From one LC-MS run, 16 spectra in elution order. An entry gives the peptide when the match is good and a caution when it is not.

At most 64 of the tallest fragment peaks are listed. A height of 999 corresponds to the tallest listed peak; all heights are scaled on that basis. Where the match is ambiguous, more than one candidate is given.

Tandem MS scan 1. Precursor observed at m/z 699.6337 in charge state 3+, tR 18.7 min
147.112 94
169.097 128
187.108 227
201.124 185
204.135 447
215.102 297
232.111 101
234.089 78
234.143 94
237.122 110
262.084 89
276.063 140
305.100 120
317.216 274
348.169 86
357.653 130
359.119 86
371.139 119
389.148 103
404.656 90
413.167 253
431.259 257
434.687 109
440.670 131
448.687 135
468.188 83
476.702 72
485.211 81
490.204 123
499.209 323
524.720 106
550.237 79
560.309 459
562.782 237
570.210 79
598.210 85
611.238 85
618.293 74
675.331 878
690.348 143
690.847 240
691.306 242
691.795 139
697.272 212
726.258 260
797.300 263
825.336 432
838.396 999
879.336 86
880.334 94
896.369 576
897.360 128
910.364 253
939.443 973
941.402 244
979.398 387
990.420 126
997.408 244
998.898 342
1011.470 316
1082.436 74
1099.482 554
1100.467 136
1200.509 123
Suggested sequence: VDNC(cam)HAQATC(cam)TYDENLGK isolated at M+1
How sure: high, 99%
Modified residues: carbamidomethylation on C4 and carbamidomethylation on C10
Elemental formula: C84H130N26O33S2
Share of listed intensity explained: 70%
Ion assignments: 838.396 y7; 939.443 y8; 675.331 y6; 896.369 b8; 1099.482 y9; 560.309 y5; 204.135 y2; 825.336 b7; 979.398 b9-H2O; 998.898 y17^2; 499.209 b9^2; 215.102 b2; 317.216 y3; 431.259 y4; 413.167 b7^2; 941.402 y16^2; 997.408 b9; 691.306 y12-H2O^2; 187.108 a2; 697.272 b6; 691.795 y12-NH3^2; 448.687 b8^2; 490.204 b9-H2O^2; 1200.509 y10; 147.112 y1; 880.334 b8-NH3 M+1; 404.656 b7-NH3^2; 262.084 internal TC(cam); 359.119 internal DEN; 879.336 b8-NH3; 550.237 y9^2; 234.089 internal TC(cam)-CO; 1082.436 y9-NH3

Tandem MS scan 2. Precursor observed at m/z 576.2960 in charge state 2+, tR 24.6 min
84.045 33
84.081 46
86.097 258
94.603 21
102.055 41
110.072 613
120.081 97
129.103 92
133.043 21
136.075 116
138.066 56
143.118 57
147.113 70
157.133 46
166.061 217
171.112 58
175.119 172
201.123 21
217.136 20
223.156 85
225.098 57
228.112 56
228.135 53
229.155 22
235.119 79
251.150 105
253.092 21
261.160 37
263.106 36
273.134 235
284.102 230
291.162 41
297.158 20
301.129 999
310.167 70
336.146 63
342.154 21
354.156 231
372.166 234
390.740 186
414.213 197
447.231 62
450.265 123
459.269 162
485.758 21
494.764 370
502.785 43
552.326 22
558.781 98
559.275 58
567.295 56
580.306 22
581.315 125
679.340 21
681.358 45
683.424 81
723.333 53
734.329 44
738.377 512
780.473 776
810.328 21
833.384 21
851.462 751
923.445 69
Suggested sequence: none found

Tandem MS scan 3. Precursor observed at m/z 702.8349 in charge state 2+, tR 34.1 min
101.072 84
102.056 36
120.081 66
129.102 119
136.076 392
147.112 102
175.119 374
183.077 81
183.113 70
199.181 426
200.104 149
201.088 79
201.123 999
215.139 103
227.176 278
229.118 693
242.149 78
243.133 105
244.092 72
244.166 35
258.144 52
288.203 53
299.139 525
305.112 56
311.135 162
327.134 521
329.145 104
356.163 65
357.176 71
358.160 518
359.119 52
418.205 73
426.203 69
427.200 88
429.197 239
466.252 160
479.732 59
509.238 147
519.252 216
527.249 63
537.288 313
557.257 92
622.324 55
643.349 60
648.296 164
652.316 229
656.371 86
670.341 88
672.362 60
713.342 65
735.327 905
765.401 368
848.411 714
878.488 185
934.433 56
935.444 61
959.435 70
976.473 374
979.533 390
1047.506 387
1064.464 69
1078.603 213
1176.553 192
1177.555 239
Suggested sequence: DLEAQLSETQDR
How sure: high, 99%
Modified residues: none
Elemental formula: C56H93N17O25
Share of listed intensity explained: 57%
Ion assignments: 201.123 a2; 735.327 y6; 848.411 y7; 229.118 b2; 358.160 b3; 1047.506 y9; 976.473 y8; 175.119 y1; 1177.555 y10 M+1; 429.197 b4; 519.252 y4; 1176.553 y10; 648.296 y5; 311.135 internal EAQ-H2O; 200.104 internal AQ; 243.133 internal LE; 329.145 internal EAQ; 215.139 internal LE-CO; 557.257 b5; 670.341 b6; 101.072 imm Q; 183.077 internal EA-H2O; 201.088 internal EA; 242.149 internal QL; 418.205 y3; 244.092 internal QD; 959.435 y8-NH3; 479.732 y8-H2O^2; 102.056 imm E

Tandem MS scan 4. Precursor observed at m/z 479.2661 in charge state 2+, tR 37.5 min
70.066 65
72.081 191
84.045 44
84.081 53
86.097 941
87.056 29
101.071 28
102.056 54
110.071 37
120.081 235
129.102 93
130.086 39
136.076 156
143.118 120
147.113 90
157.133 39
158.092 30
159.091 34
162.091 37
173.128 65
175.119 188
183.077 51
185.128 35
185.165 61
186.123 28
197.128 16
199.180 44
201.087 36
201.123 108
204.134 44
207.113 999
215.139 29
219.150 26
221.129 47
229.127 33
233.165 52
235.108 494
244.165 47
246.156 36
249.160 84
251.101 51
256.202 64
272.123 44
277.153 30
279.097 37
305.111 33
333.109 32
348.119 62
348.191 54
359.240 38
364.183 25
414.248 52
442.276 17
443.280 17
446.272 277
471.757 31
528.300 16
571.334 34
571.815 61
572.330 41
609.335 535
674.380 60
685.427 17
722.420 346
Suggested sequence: SFIYSIAR isolated at M+1
How sure: high, 99%
Modified residues: none
Elemental formula: C45H69N11O12
Share of listed intensity explained: 70%
Ion assignments: 207.113 a2; 86.097 imm L/I; 609.335 y5; 235.108 b2; 722.420 y6; 446.272 y4; 120.081 imm F; 175.119 y1; 136.076 imm Y; 201.123 internal SI; 249.160 internal IY-CO; 173.128 internal SI-CO; 348.191 b3; 251.101 internal YS; 157.133 internal IA-CO; 359.240 y3; 246.156 y2; 185.128 internal IA; 229.127 y2-NH3; 277.153 internal IY; 158.092 y1-NH3

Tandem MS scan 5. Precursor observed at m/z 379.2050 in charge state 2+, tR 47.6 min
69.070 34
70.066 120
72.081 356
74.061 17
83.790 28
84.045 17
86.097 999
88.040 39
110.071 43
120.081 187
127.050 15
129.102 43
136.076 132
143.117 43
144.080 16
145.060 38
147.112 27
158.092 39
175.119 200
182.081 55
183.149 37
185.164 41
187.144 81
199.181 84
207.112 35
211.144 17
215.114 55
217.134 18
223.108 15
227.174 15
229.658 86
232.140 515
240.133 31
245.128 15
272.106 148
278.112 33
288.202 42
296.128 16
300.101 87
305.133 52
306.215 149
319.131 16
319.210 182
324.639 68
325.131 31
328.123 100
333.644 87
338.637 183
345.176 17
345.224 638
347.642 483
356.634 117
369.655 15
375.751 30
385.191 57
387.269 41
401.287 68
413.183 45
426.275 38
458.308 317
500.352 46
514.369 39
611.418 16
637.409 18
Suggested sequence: C(pyrocam)GVIIGR
How sure: very low, 25%
Ion assignments: 86.097 imm L/I; 345.224 y3; 232.140 y2; 72.081 imm V; 458.308 y4; 175.119 y1; 272.106 a3; 300.101 b3; 229.658 y4^2; 199.181 internal II-CO; 385.191 a4; 215.114 y2-NH3; 413.183 b4; 158.092 y1-NH3; 227.174 internal II

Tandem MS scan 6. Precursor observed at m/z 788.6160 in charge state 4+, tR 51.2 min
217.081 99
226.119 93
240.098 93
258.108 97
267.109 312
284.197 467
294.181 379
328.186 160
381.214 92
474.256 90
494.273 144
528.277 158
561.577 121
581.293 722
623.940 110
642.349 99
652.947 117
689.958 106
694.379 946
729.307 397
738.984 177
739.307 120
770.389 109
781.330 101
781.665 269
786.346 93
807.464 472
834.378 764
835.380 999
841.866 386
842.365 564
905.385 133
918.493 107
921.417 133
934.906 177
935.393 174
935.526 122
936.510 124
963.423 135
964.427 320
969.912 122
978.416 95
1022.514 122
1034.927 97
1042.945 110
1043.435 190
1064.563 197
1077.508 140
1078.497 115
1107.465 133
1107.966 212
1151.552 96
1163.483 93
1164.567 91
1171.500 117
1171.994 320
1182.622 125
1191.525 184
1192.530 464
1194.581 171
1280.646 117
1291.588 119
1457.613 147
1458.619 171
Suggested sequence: HETFFKDDANHDPQWSEEQIISAEFK isolated at M+3
How sure: fairly high, 90%
Modified residues: none
Elemental formula: C141H198N36O47
Share of listed intensity explained: 49%
Ion assignments: 694.379 y6; 581.293 y5; 842.365 b14^2 M+1; 807.464 y7; 729.307 b12^2; 841.866 b14^2; 294.181 y2; 1171.994 b19^2 M+1; 267.109 b2; 781.665 b19^3 M+1; 1107.966 b18^2 M+1; 1064.563 y9; 934.906 b15^2; 1458.619 b12 M+1; 1457.613 b12; 1107.465 b18^2; 969.912 b16-NH3^2; 935.526 y8; 561.577 b14^3; 1171.500 b19^2; 1280.646 y11; 1042.945 b17^2; 918.493 y8-NH3; 781.330 b19^3; 978.416 b16^2

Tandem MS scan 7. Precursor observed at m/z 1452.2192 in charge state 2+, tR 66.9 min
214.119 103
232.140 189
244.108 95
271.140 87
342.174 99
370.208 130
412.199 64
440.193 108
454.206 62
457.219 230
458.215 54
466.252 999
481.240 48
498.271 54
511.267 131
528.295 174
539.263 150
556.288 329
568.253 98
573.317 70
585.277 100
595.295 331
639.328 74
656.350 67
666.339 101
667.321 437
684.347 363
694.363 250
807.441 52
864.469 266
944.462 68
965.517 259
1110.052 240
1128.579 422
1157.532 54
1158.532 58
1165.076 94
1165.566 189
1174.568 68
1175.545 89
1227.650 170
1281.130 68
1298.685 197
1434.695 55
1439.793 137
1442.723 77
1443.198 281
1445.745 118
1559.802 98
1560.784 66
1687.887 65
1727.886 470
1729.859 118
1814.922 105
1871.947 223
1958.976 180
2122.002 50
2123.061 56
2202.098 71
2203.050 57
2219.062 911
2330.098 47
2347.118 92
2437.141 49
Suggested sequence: WGVNVQPYSGSPANFAVYTGIVEPHGR isolated at M+1
How sure: high, 99%
Modified residues: none
Elemental formula: C133H192N36O38
Share of listed intensity explained: 74%
Ion assignments: 466.252 y4; 1727.886 y16; 667.321 b6-NH3; 1128.579 y10; 684.347 b6; 595.295 y5; 556.288 b5; 1443.198 p-NH3^2; 864.469 y8; 965.517 y9; 694.363 y6; 1110.052 y21^2; 457.219 b4; 1871.947 y18; 1298.685 y12; 1165.566 y22-NH3^2; 232.140 y2; 1958.976 y19; 528.295 a5; 1227.650 y11; 539.263 b5-NH3; 370.208 internal GVNV; 1445.745 y13; 440.193 b4-NH3; 1814.922 y17; 214.119 internal VN; 666.339 b6-H2O; 1559.802 y14; 244.108 b2; 1165.076 y22-H2O^2; 1175.545 b11; 271.140 internal GVN; 1442.723 p-H2O^2; 944.462 b8; 656.350 a6; 1158.532 b11-NH3; 1157.532 b11-H2O; 807.441 y7

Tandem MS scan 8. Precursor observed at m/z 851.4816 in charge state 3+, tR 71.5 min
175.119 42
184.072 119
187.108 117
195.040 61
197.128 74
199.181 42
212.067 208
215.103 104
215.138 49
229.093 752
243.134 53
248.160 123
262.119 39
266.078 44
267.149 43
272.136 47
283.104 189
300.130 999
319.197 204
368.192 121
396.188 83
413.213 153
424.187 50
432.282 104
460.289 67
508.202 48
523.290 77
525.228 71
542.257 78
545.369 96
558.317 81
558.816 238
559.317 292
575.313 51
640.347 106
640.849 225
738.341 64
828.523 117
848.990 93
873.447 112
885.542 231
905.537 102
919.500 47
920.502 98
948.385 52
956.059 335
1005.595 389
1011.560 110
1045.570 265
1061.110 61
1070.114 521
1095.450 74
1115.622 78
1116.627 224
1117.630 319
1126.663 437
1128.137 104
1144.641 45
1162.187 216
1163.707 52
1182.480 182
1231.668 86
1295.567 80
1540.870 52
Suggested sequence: NNALEVTLRPVLSVC(cam)GPSVLIATK isolated at M+1
How sure: high, 99%
Modified residues: carbamidomethylation on C15
Elemental formula: C112H195N31O34S
Share of listed intensity explained: 65%
Ion assignments: 300.130 b3; 229.093 b2; 1070.114 y20^2; 1126.663 y21^2; 1005.595 y19^2; 956.059 y18^2; 1045.570 y10; 885.542 y9; 212.067 b2-NH3; 319.197 y3; 283.104 b3-NH3; 413.213 b4; 248.160 y2; 187.108 internal SV; 828.523 y8; 1011.560 b9; 432.282 y4; 905.537 y17^2; 545.369 y5; 848.990 y16^2; 1231.668 y12; 396.188 b4-NH3; 542.257 b5; 523.290 y10^2; 197.128 internal PV; 525.228 b5-NH3; 1061.110 y20-H2O^2; 243.134 internal LE; 1540.870 y15; 215.138 internal TL; 272.136 a3; 1144.641 y11

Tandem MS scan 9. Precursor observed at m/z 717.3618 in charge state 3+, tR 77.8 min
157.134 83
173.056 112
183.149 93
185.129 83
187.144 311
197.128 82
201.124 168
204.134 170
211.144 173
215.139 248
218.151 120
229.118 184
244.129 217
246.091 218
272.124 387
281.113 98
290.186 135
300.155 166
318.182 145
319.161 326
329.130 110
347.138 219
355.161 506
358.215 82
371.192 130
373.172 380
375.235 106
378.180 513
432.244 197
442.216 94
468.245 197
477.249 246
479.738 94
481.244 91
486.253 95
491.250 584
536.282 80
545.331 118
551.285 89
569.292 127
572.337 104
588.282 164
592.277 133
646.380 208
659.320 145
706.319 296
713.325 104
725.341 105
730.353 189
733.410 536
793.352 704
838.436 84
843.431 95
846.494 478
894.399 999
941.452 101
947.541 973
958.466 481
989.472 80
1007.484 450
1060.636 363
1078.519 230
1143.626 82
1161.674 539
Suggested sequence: MNTLQAALDLALTSNDVC(cam)AK isolated at M+1
How sure: high, 99%
Modified residues: carbamidomethylation on C18
Elemental formula: C89H153N25O32S2
Share of listed intensity explained: 39%
Ion assignments: 894.399 y8; 793.352 y7; 378.180 y3; 958.466 b9; 1007.484 y9; 706.319 y6; 477.249 y4; 1078.519 y10; 347.138 b3; 246.091 b2; 730.353 b7; 201.124 y2-NH3; 300.155 internal ALD; 588.282 b5; 659.320 b6; 592.277 y5; 371.192 internal AALD; 218.151 y2; 329.130 b3-H2O; 713.325 b7-NH3; 442.216 b4-H2O; 989.472 y9-H2O

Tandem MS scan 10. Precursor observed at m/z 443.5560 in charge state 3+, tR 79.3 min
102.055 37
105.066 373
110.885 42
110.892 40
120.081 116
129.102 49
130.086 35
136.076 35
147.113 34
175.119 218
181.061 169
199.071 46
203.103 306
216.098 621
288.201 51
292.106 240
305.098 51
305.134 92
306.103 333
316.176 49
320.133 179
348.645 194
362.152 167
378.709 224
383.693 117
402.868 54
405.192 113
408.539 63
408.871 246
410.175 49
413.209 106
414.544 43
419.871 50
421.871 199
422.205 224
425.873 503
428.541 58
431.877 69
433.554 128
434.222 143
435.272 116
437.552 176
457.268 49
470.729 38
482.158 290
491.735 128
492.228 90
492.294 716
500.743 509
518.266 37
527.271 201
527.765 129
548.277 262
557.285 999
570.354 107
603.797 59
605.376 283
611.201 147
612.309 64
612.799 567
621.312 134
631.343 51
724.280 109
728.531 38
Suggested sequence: SQIDEILGFLR and a calcium ion in place of two protons (+37.947 Da), position not fixed by the fragments
How sure: fairly high, 90%
Ion assignments: 557.285 y9^2; 492.294 y4; 216.098 b2; 612.799 y10-NH3^2; 500.743 y8^2; 482.158 b4; 605.376 y5; 548.277 y9-H2O^2; 175.119 y1; 437.552 p-H2O^3; 611.201 b5; 621.312 y10^2; 491.735 y8-H2O^2; 120.081 imm F; 435.272 y3; 724.280 b6; 492.228 y8-NH3^2; 612.309 y10-H2O^2; 288.201 y2; 199.071 b2-NH3; 414.544 y10^3; 102.055 imm E

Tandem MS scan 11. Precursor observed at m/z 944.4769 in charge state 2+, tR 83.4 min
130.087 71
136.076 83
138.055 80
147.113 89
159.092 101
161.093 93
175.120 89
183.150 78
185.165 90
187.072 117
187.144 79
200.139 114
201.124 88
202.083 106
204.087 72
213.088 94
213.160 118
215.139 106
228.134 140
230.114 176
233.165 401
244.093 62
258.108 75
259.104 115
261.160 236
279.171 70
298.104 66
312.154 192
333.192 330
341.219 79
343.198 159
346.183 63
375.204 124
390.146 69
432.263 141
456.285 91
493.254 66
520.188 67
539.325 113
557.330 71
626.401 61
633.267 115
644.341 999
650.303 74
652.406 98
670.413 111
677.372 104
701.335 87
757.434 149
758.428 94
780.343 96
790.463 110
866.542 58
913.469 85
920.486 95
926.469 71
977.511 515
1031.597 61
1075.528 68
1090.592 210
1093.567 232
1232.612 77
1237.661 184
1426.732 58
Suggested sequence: FLNSGMFIGYIPDVWK isolated at M+1
How sure: high, 99%
Modified residues: none
Elemental formula: C92H131N19O22S
Share of listed intensity explained: 58%
Ion assignments: 644.341 y5; 977.511 y8; 233.165 a2; 333.192 y2; 261.160 b2; 1090.592 y9; 312.154 internal PDV; 1237.661 y10; 757.434 y6; 432.263 y3; 228.134 internal LN; 375.204 b3; 259.104 internal NSG; 633.267 b6-NH3; 200.139 internal LN-CO; 202.083 internal NS; 159.092 imm W; 780.343 b7-NH3; 920.486 y7; 213.088 internal PD; 147.113 y1; 136.076 imm Y; 650.303 b6; 130.087 y1-NH3; 390.146 internal NSGM

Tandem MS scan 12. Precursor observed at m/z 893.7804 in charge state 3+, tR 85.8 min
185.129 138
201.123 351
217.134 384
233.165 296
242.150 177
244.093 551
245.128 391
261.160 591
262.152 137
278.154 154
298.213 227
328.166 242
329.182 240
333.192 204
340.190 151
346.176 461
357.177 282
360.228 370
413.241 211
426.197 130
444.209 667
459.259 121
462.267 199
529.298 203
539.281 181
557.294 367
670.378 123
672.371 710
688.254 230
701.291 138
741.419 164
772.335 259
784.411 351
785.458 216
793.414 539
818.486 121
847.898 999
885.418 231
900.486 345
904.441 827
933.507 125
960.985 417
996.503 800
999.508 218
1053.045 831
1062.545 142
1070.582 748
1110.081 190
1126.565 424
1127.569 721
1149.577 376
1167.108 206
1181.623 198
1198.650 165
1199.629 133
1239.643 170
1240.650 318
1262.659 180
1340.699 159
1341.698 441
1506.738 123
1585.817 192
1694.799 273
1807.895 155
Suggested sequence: FLVMSTPMESNELQGLDLPELWK isolated at M+2
How sure: medium, 80%
Alternative assignments: FLVMSTPMESN(deam)ELQGLDLPELWK isolated at M+1, very low, 10%
Ion assignments, taking the likeliest candidate: 1070.582 y9; 672.371 y5; 261.160 b2; 360.228 b3; 900.486 y7; 233.165 a2; 785.458 y6; 333.192 y2; 1181.623 y10-NH3; 1198.650 y10

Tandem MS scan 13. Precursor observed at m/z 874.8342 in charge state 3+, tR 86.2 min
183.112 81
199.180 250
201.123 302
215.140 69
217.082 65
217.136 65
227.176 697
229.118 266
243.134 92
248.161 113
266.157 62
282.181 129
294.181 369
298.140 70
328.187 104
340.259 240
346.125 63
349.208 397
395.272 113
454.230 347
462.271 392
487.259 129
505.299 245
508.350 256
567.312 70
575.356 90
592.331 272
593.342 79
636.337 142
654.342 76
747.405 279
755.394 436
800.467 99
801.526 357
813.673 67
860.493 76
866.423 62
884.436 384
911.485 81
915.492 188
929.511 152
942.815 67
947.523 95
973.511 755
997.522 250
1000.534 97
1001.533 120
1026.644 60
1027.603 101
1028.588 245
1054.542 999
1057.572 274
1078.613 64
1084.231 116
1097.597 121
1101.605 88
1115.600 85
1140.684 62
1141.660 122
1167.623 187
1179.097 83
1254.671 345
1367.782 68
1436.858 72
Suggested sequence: ILLPAPPVPAGLDISIGLEYSGVTTK isolated at M+1
How sure: high, 99%
Modified residues: none
Elemental formula: C122H201N27O36
Share of listed intensity explained: 63%
Ion assignments: 1054.542 y10; 227.176 b2; 755.394 y7; 349.208 y3; 462.271 internal PAPPV; 884.436 y8; 294.181 internal PPV; 801.526 b8; 454.230 internal PAGLD; 201.123 internal IS; 1057.572 y21^2; 592.331 y6; 229.118 internal LD; 508.350 b5; 199.180 a2; 997.522 y9; 505.299 y5; 340.259 b3; 1167.623 y11; 282.181 internal LPA; 248.161 y2; 1000.534 y20-NH3^2; 243.134 internal LE; 183.112 internal IS-H2O; 1436.858 b15-H2O; 567.312 internal PAGLDI; 215.140 internal LE-CO; 866.423 y8-H2O; 1026.644 b11

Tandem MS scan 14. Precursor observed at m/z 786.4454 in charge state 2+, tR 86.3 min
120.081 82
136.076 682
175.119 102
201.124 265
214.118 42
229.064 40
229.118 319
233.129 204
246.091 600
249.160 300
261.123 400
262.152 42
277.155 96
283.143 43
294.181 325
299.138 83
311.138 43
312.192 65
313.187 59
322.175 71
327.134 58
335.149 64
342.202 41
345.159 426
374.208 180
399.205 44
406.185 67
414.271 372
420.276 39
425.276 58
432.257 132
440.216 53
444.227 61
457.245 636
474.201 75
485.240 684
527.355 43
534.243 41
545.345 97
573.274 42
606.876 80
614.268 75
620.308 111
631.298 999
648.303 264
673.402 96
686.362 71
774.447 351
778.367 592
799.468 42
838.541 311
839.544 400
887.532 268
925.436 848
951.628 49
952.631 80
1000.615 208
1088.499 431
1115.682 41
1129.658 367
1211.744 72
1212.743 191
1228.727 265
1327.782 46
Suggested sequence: DLMPYLPTIIPGLK isolated at M+1
How sure: medium, 65%
Ion assignments: 136.076 imm Y; 839.544 y8 M+1; 414.271 y4; 229.118 b2; 838.541 y8; 201.124 a2; 1212.743 y11 M+1; 952.631 y9 M+1; 1211.744 y11; 951.628 y9; 527.355 y5

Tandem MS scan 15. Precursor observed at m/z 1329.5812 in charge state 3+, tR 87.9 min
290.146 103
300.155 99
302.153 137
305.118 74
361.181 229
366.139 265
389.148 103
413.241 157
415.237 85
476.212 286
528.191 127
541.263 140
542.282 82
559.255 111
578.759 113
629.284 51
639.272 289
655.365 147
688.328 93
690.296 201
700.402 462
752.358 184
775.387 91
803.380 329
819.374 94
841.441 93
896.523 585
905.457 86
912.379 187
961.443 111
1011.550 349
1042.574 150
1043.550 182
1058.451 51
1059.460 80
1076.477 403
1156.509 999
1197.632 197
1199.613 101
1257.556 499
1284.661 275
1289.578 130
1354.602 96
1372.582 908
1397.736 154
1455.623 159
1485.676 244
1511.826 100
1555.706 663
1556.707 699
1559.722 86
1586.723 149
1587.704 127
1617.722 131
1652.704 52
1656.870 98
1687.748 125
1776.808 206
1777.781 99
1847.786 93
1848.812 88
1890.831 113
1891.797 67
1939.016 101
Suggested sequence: MLGIC(cam)DISADPGGSIEFMNEC(cam)TTIDTPFC(cam)LYDADR isolated at M+2
How sure: medium, 80%
Alternative assignments: MLGIC(cam)DISADPGGSIEFMN(deam)EC(cam)TTIDTPFC(cam)LYDADR isolated at M+1, very low, 15%
Ion assignments, taking the likeliest candidate: 1156.509 y9; 1372.582 y11; 1257.556 y10; 1076.477 b10; 803.380 b7; 639.272 y5; 476.212 y4; 1485.676 y12; 361.181 y3; 690.296 b6; 912.379 y7; 752.358 y6; 1586.723 y13; 541.263 internal PGGSIE; 302.153 b3; 1687.748 y14; 578.759 y9^2; 961.443 b9; 389.148 internal IC(cam)D; 290.146 y2; 1847.786 y15; 775.387 a7; 415.237 b4; 1059.460 y8; 629.284 y10^2; 1058.451 b10-H2O

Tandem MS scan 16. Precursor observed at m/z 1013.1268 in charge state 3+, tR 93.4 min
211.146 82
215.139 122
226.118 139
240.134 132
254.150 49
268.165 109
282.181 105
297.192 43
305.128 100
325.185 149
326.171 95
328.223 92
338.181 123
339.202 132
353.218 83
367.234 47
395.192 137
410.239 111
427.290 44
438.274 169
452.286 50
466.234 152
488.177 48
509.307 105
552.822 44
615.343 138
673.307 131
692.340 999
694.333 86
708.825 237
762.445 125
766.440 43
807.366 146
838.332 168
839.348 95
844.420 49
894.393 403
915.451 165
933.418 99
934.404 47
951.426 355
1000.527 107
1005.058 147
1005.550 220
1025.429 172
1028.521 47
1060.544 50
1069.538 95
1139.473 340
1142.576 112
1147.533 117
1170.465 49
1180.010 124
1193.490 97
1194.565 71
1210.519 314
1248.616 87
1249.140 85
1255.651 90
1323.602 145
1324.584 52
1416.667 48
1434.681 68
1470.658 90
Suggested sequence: N(deam)GYC(cam)TLQLPVESAMFLANMSDPEQYR isolated at M+2
How sure: fairly high, 85%
Modified residues: deamidation on N1 and carbamidomethylation on C4
Elemental formula: C131H199N33O44S3
Share of listed intensity explained: 52%
Ion assignments: 692.340 y5; 894.393 y7; 951.426 b8; 1139.473 y9; 1210.519 y10; 1025.429 y8; 838.332 b7; 466.234 y3; 807.366 y6; 1323.602 y11; 339.202 internal QLP; 338.181 y2; 215.139 internal TL; 1147.533 b10; 933.418 b8-H2O; 1193.490 y10-NH3; 326.171 internal PVE; 1470.658 y12; 211.146 internal LP; 1434.681 b13; 452.286 internal LQLP; 1416.667 b13-H2O; 934.404 b8-NH3

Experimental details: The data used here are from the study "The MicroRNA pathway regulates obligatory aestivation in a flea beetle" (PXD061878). Taxon: Psylliodes chrysocephalus. Recorded for this sample: material: whole body, adult females (pool of 4). The digest was prepared with trypsin. Instrument: Q Exactive (fragmentation by HCD).